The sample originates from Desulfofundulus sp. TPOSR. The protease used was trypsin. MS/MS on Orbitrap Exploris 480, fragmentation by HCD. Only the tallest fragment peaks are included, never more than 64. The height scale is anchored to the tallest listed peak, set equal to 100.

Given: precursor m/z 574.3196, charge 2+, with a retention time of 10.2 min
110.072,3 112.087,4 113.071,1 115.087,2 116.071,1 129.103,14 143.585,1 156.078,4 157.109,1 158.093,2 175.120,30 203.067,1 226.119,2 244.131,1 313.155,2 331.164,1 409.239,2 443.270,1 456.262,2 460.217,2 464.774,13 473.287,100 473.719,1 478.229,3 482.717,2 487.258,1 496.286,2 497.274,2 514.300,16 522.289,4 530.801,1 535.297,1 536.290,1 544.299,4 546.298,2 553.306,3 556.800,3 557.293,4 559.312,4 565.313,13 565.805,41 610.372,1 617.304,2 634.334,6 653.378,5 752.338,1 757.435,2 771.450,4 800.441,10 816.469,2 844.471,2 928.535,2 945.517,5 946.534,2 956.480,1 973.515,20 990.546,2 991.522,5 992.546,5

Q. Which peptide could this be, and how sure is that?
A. SDKFRPIER [almost certain, 99%]

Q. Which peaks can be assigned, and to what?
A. 473.287 y7++, 565.805 precursor-NH3++, 175.120 y1+, 973.515 b8+, 514.300 y4+, 565.313 precursor-H2O++, 464.774 y7-NH3++, 800.441 y6-NH3+, 634.334 b5+, 653.378 y5-NH3+, 945.517 a8+, 112.087 immonium R-NH3, 522.289 y8-NH3++, 478.229 b4+, 409.239 y6++, 460.217 b4-H2O+, 313.155 b3-H2O+, 158.093 y1-NH3+, 928.535 y7-NH3+, 617.304 b5-NH3+, 844.471 b7+, 496.286 y4-H2O+, 497.274 y4-NH3+, 203.067 b2+, 331.164 b3+, 487.258 b8++, 530.801 y8++, 244.131 internal DK, 956.480 b8-NH3+, 157.109 y1-H2O+

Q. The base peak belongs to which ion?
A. That's y7++ at m/z 473.287, in other words the last 7 residues (KFRPIER), charge 2+.

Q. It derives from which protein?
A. ATP synthase subunit alpha (atpA, A0A1M6HP06, Desulfofundulus thermosubterraneus), residues 127 to 135.

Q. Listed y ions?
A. y1, y4, y6, y7 and y8.